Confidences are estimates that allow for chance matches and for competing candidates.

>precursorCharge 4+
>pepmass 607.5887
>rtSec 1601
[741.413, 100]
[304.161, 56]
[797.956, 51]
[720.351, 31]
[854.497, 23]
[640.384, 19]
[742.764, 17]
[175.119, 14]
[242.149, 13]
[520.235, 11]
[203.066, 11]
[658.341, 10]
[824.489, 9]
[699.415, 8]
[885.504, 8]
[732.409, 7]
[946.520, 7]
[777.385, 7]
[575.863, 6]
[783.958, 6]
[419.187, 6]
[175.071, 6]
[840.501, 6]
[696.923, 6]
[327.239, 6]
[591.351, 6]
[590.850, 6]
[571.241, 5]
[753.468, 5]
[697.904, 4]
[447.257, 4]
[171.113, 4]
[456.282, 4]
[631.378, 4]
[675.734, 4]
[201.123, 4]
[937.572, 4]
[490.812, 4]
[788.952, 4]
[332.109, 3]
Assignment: SDEAVK(me2)PLGVK(me2)VSDLLLSTDER
P(correct): 0.85
Mods: dimethylation on K6 and dimethylation on K11
Molecular formula: C106H183N27O37
Calculated mass: 2426.3268 Da
Precursor mass error: -0.5 ppm
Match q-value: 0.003
From protein: Fatty acid synthase (Fasn, P19096)
Residues the ladder does not order: S1-D2, V5-K6, P7-K11, S13-D14, L17-S18
Peak assignments: y1 = 175.119; y2 = 304.161; y3 = 419.187; y4 = 520.235; y6 = 720.351; y8 = 946.520; y16^2 = 885.504; y18^3 = 675.734; y19^3 = 699.415; b2 = 203.066; b3 = 332.109; b6 = 658.341; b11^2 = 590.850; b12^2 = 640.384; b14^2 = 741.413; b15^2 = 797.956; b16^2 = 854.497; b12-H2O^2 = 631.378; b14-H2O^2 = 732.409; b15-H2O^2 = 788.952; a2 = 175.071; AV internal = 171.113; LS internal = 201.123; AVK(me2) internal = 327.239; EAVK(me2) internal = 456.282; b11^2+i = 591.351

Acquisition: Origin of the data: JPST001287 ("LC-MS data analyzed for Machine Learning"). The specimen is from Mus musculus. Conditions of this sample: strain: C57BL/6; material: liver; health: healthy adult male; extract: tryptic and Lys-C peptides; mix: light and heavy dimethyl-labelled liver digest 1:1. Proteins were digested with trypsin. Source instrument: Q Exactive.